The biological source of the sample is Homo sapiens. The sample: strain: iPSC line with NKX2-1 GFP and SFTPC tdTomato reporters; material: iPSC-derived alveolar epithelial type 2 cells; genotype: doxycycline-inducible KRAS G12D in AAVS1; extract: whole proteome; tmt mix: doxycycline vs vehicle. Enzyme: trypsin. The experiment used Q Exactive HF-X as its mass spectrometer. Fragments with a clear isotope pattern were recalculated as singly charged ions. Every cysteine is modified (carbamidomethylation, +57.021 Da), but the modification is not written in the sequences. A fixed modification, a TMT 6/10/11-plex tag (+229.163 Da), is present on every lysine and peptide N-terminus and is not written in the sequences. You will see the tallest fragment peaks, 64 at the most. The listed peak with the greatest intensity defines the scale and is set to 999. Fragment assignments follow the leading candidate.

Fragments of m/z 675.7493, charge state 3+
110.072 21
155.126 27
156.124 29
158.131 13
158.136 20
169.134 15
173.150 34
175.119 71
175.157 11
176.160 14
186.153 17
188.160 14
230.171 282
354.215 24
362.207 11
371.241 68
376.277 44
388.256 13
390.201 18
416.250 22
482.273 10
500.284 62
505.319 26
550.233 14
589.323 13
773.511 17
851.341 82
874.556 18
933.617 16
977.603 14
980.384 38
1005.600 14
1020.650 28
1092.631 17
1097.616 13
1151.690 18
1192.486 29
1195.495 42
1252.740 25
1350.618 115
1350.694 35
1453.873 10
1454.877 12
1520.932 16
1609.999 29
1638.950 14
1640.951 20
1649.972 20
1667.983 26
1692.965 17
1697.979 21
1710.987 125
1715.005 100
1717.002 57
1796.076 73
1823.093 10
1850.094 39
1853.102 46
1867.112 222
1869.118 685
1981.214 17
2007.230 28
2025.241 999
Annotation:
y1 376.277
y2 505.319
y4 933.617
y5 1020.650
y6 1151.690
y7 1252.740
y8 1609.999
b1 416.250
b2 773.511
b3 874.556
b4 1005.600
b5 1092.631
b7 1520.932
b8 1649.972
a1 388.256
a4 977.603
prec 2025.241
whole tag 230.171
Proposed peptides:
1) WKTMSAKEK - 90%
Modifications: only the fixed ones
Error: -0.2 ppm
Backbone bonds with an ion: 7 of 8
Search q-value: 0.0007
Stretches of unproven order: A6-K7